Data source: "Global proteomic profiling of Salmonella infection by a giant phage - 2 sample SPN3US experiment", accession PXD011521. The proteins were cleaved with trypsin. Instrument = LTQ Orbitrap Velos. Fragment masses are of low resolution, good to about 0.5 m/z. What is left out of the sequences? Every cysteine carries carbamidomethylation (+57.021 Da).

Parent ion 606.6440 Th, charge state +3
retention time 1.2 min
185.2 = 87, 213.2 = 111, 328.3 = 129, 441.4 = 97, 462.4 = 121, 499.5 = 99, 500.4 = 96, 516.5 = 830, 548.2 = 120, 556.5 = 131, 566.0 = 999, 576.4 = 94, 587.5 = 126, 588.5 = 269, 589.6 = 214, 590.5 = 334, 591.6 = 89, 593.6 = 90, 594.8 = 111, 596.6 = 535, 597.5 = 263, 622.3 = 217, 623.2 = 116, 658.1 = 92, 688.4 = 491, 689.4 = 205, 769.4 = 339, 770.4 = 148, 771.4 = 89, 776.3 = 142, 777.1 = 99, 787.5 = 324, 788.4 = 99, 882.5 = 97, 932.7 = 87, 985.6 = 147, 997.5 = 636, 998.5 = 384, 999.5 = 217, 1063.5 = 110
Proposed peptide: GESTEALVPNMVATSLAK [0.90]
Elemental formula: C77H132N20O28S
Theoretical neutral mass: 1816.9241 Da
Bond coverage: 5 of 17
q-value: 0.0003
Measured neutral mass: 1816.910 Da
Fragment matches:
  566.0 y11^2
  516.5 y10^2
  688.4 b7
  769.4 b8-H2O
  590.5 y6
  787.5 b8
  622.3 y12^2
  770.4 b8-H2O iso1
  556.5 b11-H2O^2
  788.4 b8 iso1
  658.1 y13^2
  591.6 y6 iso1